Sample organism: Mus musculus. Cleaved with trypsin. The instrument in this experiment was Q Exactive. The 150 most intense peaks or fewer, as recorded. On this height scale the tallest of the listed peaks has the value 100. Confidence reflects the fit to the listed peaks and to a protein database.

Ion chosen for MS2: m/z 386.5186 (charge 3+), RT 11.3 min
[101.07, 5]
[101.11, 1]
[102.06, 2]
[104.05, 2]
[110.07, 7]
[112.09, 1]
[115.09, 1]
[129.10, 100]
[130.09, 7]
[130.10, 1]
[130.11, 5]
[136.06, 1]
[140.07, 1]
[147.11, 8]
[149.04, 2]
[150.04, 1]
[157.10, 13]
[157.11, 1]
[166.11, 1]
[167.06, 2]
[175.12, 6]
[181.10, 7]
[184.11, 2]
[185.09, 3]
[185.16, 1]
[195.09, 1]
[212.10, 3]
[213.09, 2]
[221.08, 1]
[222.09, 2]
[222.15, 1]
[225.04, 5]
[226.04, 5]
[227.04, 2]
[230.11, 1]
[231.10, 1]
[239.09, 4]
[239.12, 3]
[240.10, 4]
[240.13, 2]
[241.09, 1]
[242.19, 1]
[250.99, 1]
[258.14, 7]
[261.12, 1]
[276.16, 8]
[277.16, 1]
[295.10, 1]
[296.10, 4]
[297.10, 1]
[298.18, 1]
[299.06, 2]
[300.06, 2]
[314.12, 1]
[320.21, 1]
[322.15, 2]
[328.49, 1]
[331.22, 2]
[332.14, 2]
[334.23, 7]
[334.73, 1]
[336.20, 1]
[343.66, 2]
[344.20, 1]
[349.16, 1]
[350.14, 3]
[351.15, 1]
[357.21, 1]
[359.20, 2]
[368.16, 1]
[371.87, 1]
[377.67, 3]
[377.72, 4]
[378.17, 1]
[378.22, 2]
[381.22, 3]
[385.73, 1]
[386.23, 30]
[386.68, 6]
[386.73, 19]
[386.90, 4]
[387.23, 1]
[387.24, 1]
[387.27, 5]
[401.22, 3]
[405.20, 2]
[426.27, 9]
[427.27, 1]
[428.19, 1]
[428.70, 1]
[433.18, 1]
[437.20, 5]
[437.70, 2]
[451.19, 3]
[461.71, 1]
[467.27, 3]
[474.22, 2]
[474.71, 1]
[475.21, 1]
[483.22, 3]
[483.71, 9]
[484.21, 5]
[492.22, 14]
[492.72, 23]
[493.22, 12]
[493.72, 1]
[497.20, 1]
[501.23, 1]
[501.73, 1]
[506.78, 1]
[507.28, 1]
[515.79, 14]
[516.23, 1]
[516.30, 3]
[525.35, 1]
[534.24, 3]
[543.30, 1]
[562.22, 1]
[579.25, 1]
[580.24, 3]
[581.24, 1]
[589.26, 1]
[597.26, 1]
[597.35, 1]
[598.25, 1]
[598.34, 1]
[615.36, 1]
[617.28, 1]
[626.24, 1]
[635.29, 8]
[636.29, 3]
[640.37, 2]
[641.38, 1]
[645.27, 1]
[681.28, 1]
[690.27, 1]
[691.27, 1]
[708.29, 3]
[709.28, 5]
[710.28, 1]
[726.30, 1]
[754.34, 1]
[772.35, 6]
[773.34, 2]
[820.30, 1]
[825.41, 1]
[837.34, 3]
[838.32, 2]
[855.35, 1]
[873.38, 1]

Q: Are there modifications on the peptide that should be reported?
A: Negative.

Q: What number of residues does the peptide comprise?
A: 10 amino acid residues.

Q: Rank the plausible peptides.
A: GVQTHTEEEK, probability 99%

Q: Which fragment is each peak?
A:
y1 +K	147.11
y2 +E	276.16
y3 +E	405.20
y4 +E	534.24
y5 +T	635.29
y6 +H	772.35
y7^2 +T	437.20
y8^2 +Q	501.23
b2 +GV	157.10
y1-NH3	130.09
y2-H2O	258.14
y4-H2O	516.23
y5-H2O	617.28
y6-H2O	754.34
y6-H2O^2	377.67
y7-H2O^2	428.19
y8-H2O^2	492.22
y8-NH3^2	492.72
b8-NH3^2	433.18
a2	129.10
internal QT-H2O	212.10
internal TE-H2O	213.09
internal QT	230.11
internal TE	231.10
internal TH	239.12
internal HTEE	497.20
imm. Q	101.07
imm. K	101.11
imm. E	102.06
imm. H	110.07
a2 isotope	130.11
y2 isotope	277.16
y6-H2O^2 isotope	378.17
y7-H2O^2 isotope	428.70
y7^2 isotope	437.70
y8-NH3^2 isotope	493.22
y8-NH3^2 2nd isotope	493.72
y8^2 isotope	501.73
y5 isotope	636.29
y6 isotope	773.34

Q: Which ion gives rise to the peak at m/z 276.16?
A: m/z 276.16 corresponds to y2, i.e. the last 2 residues (EK), charge 1+.

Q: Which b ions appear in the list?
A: b2.